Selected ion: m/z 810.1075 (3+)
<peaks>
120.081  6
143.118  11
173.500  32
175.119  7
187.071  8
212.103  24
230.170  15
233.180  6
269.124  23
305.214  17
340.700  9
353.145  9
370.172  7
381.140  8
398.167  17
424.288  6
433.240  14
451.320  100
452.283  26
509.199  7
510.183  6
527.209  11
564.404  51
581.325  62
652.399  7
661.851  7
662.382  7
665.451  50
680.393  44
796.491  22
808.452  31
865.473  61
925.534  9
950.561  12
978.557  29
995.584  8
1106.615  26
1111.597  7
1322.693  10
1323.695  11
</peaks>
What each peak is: 451.320 y1, 581.325 b2, 865.473 b5, 564.404 y2, 665.451 y3, 680.393 b3, 808.452 b4, 978.557 b6, 1106.615 b7, 452.283 b1, 212.103 int. PN, 269.124 int. PNG, 796.491 y4, 305.214 intact tag, 398.167 int. PNGE, 950.561 a6, 527.209 int. PNGEE, 1323.695 y9 13C, 1322.693 y9, 925.534 y5, 187.071 int. GE, 662.382 b3-H2O, 1111.597 y7, 652.399 a3, 661.851 y9^2+, 120.081 Imm-F, 424.288 a1
Candidate: [TMTpro]-FEVQGLQPNGEEMTLK[TMTpro] (confidence 0.99)
Mods: a TMTpro tag on the N-terminus and a TMTpro tag on K16
Molecular formula: C95[13C]14H176N22[15N]4O33S
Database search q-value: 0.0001
Residues whose order the peaks leave open: P8-N9, G10-E11

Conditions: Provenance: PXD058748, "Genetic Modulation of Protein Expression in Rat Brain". The sample analysed here came from Rattus norvegicus. Experimental condition: material: whole brain. Protease: trypsin. Fragmentation by HCD; spectra measured on Orbitrap Fusion.